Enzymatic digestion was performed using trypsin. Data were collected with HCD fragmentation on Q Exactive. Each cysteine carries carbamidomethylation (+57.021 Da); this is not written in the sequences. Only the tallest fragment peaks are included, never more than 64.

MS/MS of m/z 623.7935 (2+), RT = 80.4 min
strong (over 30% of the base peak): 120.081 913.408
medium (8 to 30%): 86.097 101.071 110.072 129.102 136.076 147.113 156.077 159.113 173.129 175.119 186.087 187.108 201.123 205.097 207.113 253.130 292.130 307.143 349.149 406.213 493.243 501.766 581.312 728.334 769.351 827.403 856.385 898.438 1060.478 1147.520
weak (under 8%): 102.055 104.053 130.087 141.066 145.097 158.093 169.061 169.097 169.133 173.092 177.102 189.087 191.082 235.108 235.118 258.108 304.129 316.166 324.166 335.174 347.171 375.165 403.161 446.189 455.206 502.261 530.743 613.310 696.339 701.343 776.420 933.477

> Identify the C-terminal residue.
Lysine, K.

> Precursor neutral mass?
Evaluating 2 × (m/z − 1.00728) gives 1245.572 Da.

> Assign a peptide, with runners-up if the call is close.
VSFGSFESVCK
Confidence: 99%

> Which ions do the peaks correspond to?
102.055,immonium E
120.081,immonium F
129.102,y1-H2O
130.087,y1-NH3
147.113,y1
159.113,a2
169.097,b2-H2O
177.102,int. FG-CO
187.108,b2
205.097,int. FG
207.113,int. SF-CO
235.108,int. SF
292.130,int. SFG
307.143,y2
316.166,b3-H2O
406.213,y3
493.243,y4
530.743,y9 2+
769.351,y6
856.385,y7
913.408,y8
1060.478,y9
1147.520,y10

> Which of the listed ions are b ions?
b2.